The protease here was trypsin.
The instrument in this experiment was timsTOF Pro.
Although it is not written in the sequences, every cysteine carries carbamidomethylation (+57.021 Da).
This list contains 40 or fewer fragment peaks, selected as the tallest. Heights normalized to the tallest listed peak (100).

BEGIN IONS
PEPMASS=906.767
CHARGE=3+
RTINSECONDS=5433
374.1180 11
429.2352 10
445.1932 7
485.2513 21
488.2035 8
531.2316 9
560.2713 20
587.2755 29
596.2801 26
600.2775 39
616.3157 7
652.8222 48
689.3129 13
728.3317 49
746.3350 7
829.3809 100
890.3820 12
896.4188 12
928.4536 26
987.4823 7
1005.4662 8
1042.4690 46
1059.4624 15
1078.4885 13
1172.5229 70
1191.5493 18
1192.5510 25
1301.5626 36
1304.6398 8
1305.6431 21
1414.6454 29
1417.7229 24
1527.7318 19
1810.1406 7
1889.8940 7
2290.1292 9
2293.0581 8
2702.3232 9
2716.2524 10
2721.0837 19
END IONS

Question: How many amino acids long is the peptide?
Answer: Its length is 24 residues.

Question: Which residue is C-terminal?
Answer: That is arginine (R).

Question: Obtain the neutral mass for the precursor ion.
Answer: 2717.279 Da, from (m/z − 1.00728) × 3.

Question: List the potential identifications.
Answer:
1. VSLEMEGGSSTILLEEDVTQDFYR (confidence 0.99)

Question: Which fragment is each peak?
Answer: y3 (485.2513), y4 (600.2775), y5 (728.3317), y6 (829.3809), y7 (928.4536), y9 (1172.5229), y10 (1301.5626), y11 (1414.6454), y12 (1527.7318), b4 (429.2352), b5 (560.2713), b6 (689.3129), b7 (746.3350), b9 (890.3820), b11 (1078.4885), b12 (1191.5493), b13 (1304.6398), b14 (1417.7229), b18 (1889.8940), internal EED (374.1180), internal EDVT (445.1932), b12 M+1 (1192.5510)

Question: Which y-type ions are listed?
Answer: y3, y4, y5, y6, y7, y9, y10, y11 and y12.